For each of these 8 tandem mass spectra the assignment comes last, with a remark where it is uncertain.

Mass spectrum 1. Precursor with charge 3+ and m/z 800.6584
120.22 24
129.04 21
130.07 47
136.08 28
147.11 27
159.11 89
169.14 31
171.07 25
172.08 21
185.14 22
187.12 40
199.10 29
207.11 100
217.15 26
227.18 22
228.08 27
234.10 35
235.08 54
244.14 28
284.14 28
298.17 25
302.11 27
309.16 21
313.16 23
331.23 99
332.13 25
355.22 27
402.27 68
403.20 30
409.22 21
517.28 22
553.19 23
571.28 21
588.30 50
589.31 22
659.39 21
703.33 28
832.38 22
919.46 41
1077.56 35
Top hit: no reliable match

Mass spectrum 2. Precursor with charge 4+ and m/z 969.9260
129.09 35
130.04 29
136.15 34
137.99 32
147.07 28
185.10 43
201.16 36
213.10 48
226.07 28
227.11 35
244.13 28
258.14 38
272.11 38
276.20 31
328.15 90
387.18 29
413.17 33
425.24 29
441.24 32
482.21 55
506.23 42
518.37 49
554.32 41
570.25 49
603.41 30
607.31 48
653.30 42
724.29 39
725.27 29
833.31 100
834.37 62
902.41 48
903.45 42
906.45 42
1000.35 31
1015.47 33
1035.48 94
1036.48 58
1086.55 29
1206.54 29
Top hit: unknown

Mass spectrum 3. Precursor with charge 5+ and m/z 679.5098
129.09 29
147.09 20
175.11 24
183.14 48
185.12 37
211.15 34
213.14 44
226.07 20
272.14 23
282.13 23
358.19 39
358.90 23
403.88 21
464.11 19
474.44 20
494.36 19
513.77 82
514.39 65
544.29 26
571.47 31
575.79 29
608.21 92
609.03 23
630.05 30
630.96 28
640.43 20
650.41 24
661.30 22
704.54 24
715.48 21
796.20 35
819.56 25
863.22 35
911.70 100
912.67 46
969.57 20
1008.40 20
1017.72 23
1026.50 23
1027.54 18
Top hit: none found

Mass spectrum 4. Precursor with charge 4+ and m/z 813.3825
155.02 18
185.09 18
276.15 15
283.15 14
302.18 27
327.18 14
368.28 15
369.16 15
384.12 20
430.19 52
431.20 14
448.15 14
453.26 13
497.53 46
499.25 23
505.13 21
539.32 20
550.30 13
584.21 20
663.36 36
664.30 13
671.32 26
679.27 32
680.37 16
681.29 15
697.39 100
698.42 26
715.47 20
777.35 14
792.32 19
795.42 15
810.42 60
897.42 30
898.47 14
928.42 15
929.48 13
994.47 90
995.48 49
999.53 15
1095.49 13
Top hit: not identified

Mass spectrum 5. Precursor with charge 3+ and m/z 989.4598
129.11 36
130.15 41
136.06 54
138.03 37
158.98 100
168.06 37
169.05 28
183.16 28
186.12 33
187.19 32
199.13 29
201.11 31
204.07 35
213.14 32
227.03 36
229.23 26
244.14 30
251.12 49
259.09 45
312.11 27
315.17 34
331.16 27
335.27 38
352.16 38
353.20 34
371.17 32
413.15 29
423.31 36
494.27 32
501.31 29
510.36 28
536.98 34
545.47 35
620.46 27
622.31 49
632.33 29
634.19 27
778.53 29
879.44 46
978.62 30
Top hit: no reliable match

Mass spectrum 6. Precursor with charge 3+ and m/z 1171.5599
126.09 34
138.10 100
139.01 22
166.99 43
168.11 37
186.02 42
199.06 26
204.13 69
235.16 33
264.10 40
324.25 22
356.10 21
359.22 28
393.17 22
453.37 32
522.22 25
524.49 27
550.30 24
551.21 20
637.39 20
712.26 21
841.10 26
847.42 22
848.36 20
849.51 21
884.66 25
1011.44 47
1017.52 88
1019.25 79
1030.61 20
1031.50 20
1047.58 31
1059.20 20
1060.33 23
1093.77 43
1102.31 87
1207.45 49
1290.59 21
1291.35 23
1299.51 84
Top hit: none found

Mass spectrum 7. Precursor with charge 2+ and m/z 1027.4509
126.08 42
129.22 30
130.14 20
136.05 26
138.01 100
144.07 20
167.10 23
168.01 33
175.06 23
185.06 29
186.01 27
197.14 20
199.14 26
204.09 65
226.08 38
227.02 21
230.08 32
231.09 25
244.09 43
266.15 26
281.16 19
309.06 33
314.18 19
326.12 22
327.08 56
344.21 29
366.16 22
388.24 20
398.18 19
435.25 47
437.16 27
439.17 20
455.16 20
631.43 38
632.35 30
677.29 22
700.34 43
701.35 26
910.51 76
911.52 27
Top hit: no reliable match

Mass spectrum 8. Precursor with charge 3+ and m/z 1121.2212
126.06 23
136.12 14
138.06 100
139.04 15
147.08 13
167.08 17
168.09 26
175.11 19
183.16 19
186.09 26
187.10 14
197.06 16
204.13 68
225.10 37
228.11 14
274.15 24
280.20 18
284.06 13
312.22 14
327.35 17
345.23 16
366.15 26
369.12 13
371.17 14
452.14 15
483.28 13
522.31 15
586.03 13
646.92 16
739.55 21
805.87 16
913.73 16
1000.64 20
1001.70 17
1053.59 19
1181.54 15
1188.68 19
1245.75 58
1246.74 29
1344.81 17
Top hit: unknown

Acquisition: Species sampled: Mus musculus. The data come from Orbitrap Fusion Lumos. Fragment tolerance: 0.5 m/z.